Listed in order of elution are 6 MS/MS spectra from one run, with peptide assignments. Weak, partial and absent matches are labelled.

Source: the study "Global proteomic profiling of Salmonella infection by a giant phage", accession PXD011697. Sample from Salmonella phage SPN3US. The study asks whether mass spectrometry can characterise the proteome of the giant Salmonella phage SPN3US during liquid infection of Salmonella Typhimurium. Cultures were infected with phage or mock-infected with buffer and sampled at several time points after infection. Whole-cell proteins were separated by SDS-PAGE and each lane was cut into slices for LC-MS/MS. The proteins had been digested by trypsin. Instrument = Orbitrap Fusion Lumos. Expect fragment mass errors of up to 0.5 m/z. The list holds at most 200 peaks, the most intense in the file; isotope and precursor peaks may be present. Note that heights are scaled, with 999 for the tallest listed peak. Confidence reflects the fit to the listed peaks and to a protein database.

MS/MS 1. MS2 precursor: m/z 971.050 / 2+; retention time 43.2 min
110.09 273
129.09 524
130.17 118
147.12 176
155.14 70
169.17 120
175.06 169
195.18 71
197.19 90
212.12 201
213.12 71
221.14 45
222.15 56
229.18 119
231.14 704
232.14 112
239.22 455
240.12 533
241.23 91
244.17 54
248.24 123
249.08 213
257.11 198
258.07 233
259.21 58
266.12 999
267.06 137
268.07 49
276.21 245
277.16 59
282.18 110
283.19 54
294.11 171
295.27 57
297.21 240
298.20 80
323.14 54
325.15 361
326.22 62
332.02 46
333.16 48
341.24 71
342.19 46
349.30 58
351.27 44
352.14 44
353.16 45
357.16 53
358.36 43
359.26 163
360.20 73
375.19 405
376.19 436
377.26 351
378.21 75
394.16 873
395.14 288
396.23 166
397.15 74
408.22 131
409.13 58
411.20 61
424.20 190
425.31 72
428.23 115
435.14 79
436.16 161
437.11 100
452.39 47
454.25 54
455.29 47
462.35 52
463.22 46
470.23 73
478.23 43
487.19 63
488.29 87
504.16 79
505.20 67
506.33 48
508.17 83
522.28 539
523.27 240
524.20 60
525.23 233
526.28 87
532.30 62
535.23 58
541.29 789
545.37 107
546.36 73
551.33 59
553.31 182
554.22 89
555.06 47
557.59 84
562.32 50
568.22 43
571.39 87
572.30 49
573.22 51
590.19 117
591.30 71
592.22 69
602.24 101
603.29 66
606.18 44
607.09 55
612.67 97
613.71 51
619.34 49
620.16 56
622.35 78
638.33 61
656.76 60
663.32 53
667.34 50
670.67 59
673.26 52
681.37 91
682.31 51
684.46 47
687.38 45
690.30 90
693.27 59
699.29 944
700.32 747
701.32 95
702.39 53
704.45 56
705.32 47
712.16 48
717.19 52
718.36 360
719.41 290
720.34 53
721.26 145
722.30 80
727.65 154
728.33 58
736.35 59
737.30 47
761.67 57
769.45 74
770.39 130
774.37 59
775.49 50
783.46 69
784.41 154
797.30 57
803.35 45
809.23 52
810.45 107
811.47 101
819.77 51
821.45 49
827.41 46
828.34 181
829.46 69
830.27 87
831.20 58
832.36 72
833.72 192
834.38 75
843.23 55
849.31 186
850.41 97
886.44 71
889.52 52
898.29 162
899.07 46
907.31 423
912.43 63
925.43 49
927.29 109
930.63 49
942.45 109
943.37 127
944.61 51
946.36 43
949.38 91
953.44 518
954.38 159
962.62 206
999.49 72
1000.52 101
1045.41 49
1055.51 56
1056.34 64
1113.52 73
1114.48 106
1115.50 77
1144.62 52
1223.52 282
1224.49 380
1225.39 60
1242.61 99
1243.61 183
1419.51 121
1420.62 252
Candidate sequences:
#1 KHQKPVPALNQ[Deamidated]PGGIVEK (prob. 75%)
#2 KHQKPVPALN[Deamidated]QPGGIVEK (prob. 20%)
These differ only in where the modification sits.
Ions assigned for the leading candidate: 110.09 (Imm-H) | 129.09 (y1-H2O+) | 147.12 (y1+) | 249.08 (b2-NH3+) | 258.07 (y2-H2O+) | 266.12 (b2+) | 276.21 (y2+) | 357.16 (y3-H2O+) | 375.19 (y3+) | 376.19 (b3-H2O+) | 394.16 (b3+) | 395.14 (b3+ M+1) | 470.23 (y4-H2O+) | 488.29 (y4+) | 522.28 (b4+) | 523.27 (b4+ M+1) | 545.37 (y5+) | 602.24 (y6+ or b5-NH3+) | 619.34 (b5+) | 681.37 (y7-H2O+) | 699.29 (y7+) | 718.36 (b6+) | 828.34 (y8+) | 829.46 (y8+ M+1) | 886.44 (b8+) | 907.31 (y17++) | 925.43 (y9-NH3+) | 942.45 (y9+) | 999.49 (b9+) | 1055.51 (y10+) | 1113.52 (b10+) | 1223.52 (y12+) | 1242.61 (b11+)

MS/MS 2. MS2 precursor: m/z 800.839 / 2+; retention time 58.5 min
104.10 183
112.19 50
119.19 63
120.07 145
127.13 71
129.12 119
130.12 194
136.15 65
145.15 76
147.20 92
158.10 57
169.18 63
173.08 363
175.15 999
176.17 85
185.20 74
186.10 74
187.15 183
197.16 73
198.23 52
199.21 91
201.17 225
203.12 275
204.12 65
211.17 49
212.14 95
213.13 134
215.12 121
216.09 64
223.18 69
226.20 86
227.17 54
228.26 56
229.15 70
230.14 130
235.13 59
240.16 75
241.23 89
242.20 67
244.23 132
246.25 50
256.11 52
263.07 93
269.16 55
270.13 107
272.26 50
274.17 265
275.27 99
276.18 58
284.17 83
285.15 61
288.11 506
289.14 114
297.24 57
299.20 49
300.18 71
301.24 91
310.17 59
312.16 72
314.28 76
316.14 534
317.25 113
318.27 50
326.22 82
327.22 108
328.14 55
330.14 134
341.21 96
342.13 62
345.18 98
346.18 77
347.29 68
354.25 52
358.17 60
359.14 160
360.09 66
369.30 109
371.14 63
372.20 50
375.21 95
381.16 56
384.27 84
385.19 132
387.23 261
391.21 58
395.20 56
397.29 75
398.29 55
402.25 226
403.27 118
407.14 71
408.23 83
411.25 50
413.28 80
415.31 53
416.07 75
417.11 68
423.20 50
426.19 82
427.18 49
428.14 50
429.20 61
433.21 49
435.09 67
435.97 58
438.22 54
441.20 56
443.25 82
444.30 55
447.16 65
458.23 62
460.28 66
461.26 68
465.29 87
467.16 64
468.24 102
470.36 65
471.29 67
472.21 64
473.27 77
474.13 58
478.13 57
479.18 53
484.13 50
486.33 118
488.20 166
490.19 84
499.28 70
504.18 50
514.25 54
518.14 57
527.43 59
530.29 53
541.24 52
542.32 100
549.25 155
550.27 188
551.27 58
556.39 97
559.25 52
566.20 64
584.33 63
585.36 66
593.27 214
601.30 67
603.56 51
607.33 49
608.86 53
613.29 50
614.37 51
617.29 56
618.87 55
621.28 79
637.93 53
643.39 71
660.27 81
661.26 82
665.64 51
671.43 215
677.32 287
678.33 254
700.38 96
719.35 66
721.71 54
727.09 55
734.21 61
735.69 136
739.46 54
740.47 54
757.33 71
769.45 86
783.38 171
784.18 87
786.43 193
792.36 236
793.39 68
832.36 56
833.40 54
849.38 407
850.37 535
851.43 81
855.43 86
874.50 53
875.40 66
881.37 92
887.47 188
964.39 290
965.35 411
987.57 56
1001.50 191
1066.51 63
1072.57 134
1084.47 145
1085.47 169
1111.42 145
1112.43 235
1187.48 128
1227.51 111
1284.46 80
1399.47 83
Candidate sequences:
#1 MAN[Deamidated]GDFDGDQFQVR (prob. 90%)
Ions assigned: 120.07 (Imm-F) | 158.10 (y1-NH3+) | 175.15 (y1+ or a2+) | 203.12 (b2+) | 256.11 (y2-H2O+) | 274.17 (y2+) | 358.17 (b4-NH3+) | 375.21 (b4+) | 384.27 (y3-H2O+) | 385.19 (y3-NH3+) | 402.25 (y3+) | 490.19 (b5+) | 549.25 (y4+) | 556.39 (y9++) | 677.32 (y5+) | 734.21 (b7-H2O+) | 792.36 (y6+) | 793.39 (y6+ M+1) | 832.36 (y7-NH3+) | 849.38 (y7+) | 964.39 (y8+) | 1111.42 (y9+)

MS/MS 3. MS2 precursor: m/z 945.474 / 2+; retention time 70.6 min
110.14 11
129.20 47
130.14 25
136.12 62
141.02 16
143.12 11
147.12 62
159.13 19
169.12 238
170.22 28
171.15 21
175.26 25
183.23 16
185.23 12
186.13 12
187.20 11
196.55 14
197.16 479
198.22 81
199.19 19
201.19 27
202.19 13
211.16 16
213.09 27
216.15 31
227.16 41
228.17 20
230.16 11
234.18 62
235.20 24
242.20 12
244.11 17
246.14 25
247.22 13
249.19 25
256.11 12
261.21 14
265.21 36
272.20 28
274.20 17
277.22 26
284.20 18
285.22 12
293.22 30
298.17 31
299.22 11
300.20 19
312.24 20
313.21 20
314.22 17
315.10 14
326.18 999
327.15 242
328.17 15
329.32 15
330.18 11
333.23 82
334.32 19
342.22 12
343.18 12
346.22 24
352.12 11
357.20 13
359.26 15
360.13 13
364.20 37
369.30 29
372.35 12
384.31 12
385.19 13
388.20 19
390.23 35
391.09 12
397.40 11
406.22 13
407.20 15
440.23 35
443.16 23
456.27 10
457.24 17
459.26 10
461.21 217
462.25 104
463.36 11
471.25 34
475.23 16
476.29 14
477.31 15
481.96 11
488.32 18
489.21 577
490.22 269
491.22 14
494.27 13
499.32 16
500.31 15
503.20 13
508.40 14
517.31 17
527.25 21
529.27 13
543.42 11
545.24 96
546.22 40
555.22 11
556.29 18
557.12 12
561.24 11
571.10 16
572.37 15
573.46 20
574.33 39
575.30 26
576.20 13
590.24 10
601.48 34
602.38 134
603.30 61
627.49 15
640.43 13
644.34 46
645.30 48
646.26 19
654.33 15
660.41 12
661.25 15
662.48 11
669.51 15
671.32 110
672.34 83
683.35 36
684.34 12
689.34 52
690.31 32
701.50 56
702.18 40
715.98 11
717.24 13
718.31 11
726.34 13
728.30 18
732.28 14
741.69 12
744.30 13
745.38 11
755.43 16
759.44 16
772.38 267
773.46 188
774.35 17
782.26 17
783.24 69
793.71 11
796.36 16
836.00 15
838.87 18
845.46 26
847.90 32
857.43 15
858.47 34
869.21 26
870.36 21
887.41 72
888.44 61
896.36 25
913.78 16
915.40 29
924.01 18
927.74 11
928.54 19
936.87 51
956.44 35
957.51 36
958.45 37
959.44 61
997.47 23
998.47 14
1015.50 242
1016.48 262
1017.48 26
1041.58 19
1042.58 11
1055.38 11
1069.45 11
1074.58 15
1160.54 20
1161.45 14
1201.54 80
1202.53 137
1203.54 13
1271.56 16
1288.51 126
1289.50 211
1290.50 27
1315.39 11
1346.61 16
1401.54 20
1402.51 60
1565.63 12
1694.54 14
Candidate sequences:
#1 [Delta:H(2)C(2)]-VAEYLSWGADARPDVSK (prob. 90%)
Ions assigned: 136.12 (Imm-Y) | 147.12 (y1+) | 169.12 (a2+) | 197.16 (b2+) | 216.15 (y2-H2O+) | 234.18 (y2+) | 298.17 (a3+) | 326.18 (b3+) | 333.23 (y3+) | 461.21 (a4+) | 471.25 (b4-H2O+) | 489.21 (b4+) | 527.25 (y5-H2O+) | 545.24 (y5+) | 546.22 (y5+ M+1) | 574.33 (a5+) | 602.38 (b5+) | 603.30 (b5+ M+1) | 671.32 (b6-H2O+) | 683.35 (y6-H2O+) | 689.34 (b6+) | 772.38 (y7+) | 887.41 (y8+) | 958.45 (y9+) | 997.47 (y10-H2O+) | 1015.50 (y10+) | 1201.54 (y11+) | 1288.51 (y12+)

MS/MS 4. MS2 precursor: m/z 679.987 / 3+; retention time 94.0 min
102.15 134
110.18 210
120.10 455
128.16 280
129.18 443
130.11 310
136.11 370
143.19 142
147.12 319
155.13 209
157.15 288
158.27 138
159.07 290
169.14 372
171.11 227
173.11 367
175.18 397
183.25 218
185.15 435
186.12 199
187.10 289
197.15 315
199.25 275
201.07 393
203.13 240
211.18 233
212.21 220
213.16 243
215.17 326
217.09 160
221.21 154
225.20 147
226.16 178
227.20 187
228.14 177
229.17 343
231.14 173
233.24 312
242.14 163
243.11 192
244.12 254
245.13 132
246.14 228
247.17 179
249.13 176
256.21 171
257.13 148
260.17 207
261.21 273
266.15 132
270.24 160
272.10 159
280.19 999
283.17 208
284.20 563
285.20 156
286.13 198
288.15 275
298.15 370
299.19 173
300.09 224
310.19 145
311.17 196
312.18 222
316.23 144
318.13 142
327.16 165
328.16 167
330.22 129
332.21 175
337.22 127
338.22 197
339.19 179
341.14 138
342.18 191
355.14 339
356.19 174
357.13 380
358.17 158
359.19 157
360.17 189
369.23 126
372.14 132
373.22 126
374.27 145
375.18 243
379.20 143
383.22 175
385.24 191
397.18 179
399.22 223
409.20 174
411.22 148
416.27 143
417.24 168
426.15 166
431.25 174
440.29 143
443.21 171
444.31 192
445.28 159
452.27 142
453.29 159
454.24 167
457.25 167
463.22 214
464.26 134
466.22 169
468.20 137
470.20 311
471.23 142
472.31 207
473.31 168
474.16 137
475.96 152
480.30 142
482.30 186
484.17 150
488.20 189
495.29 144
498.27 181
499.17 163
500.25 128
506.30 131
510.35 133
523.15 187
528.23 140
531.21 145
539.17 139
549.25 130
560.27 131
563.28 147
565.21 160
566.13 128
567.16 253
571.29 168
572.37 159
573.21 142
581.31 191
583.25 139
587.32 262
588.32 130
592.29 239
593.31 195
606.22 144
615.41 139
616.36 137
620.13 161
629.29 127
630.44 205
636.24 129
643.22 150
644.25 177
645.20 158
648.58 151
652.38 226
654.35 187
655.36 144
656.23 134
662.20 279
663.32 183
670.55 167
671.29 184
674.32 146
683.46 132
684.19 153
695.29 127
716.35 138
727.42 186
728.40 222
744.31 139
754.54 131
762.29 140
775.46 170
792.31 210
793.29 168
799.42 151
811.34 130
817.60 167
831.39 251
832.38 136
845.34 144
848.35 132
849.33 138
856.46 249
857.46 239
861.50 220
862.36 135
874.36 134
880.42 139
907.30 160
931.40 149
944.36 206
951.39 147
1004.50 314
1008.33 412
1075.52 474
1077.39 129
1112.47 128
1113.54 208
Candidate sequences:
#1 [Delta:H(2)C(2)]-NM[Oxidation]SIVENTVTDTVEMANK (prob. 90%)
Ions assigned: 129.18 (y1-H2O+) | 147.12 (y1+) | 261.21 (y2+) | 288.15 (b2+) | 332.21 (y3+) | 357.13 (b3-H2O+) | 375.18 (b3+) | 463.22 (y4+) | 470.20 (b4-H2O+) | 488.20 (b4+) | 587.32 (b5+) | 588.32 (b5+ M+1) | 592.29 (y5+) | 716.35 (b6+) | 792.31 (y7+) | 907.30 (y8+) | 931.40 (b8+) | 1008.33 (y9+)

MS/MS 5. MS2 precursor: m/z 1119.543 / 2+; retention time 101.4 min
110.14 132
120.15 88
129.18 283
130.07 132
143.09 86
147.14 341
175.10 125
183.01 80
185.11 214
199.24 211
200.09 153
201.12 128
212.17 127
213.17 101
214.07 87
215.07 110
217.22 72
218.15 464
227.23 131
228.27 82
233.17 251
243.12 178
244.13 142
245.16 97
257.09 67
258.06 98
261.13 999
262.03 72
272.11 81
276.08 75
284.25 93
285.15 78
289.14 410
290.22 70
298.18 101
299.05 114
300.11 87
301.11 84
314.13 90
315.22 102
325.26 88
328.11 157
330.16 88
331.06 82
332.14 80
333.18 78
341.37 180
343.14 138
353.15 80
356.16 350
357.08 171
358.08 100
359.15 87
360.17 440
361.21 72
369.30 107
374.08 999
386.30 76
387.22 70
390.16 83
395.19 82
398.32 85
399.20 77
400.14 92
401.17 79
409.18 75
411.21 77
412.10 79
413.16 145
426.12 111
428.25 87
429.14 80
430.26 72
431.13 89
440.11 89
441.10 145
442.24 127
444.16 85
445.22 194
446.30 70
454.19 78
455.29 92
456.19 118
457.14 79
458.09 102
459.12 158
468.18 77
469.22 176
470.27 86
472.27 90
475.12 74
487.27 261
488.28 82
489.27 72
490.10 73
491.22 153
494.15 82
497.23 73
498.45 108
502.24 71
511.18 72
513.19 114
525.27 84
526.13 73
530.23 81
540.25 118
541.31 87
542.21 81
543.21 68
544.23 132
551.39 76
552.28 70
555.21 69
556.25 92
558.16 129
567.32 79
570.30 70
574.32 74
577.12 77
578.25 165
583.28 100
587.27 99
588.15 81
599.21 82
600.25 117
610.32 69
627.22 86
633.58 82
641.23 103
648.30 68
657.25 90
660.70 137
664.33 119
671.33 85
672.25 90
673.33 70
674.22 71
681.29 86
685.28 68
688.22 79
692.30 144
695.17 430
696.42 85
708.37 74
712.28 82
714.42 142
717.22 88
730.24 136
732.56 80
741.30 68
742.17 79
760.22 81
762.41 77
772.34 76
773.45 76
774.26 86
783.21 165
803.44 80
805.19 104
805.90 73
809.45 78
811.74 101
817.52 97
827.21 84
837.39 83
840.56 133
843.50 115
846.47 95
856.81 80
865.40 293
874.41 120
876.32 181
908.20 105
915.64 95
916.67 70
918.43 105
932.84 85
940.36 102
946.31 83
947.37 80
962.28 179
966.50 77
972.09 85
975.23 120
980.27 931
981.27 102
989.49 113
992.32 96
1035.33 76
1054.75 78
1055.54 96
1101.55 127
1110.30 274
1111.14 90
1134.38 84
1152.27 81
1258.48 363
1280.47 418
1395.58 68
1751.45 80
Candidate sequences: no confident match

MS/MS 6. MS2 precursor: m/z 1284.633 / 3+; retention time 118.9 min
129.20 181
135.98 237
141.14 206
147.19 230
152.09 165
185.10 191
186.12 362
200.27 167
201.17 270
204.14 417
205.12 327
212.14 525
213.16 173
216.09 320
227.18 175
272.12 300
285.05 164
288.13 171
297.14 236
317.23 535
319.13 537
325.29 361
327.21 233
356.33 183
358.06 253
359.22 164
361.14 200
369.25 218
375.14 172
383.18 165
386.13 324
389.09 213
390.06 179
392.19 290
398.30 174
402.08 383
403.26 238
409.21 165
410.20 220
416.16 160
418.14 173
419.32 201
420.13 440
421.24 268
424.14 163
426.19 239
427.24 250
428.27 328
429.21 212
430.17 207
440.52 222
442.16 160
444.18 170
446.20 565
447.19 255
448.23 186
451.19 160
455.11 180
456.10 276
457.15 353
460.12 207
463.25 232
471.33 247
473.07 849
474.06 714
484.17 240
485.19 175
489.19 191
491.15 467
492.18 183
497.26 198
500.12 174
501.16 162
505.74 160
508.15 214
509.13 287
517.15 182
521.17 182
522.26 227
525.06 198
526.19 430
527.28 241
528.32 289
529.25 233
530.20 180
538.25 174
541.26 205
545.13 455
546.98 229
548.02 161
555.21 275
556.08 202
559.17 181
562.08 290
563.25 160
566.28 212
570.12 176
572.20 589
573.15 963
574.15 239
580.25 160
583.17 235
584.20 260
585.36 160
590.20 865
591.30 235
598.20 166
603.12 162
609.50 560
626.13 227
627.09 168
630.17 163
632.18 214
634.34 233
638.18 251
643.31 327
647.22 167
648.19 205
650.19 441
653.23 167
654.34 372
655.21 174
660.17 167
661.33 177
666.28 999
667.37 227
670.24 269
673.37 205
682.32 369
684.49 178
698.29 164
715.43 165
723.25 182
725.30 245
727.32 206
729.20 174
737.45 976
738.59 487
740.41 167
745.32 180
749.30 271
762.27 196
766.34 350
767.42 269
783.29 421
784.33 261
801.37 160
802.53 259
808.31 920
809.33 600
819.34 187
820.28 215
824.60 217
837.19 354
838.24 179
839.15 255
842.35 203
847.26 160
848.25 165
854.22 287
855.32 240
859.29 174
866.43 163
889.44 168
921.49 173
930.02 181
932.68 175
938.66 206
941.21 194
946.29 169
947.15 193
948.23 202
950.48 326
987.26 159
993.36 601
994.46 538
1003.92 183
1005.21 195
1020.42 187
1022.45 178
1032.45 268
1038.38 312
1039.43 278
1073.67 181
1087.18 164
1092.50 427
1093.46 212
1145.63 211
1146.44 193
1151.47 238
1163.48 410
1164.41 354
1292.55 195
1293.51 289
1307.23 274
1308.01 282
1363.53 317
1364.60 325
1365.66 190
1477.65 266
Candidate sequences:
#1 GM[Oxidation]NTAVGDEGGYAPNLGSNAEALAVIAEAVK[Carbamidomethyl]AAGYELGK (prob. 90%)
Ions assigned: 135.98 (Imm-Y) | 186.12 (y2-H2O+) | 204.14 (y2+) | 317.23 (y3+) | 319.13 (b3+) | 402.08 (b4-H2O+) | 420.13 (b4+) | 446.20 (y4+) | 491.15 (b5+) | 492.18 (b5+ M+1) | 572.20 (b6-H2O+) | 573.15 (b6-NH3+) | 574.15 (b6-NH3+ M+1) | 590.20 (b6+) | 630.17 (b7-NH3+) | 647.22 (b7+) | 654.34 (y19+++) | 666.28 (y6+) | 667.37 (y6+ M+1) | 682.32 (y13++) | 737.45 (y7+) | 738.59 (y7+ M+1) | 762.27 (b8+) | 808.31 (y8+) | 809.33 (y8+ M+1) | 993.36 (y9+) | 1092.50 (y10+) | 1093.46 (y10+ M+1) | 1163.48 (y11+) | 1164.41 (y11+ M+1) | 1292.55 (y12+) | 1307.23 (y26++) | 1363.53 (y13+) | 1364.60 (y13+ M+1)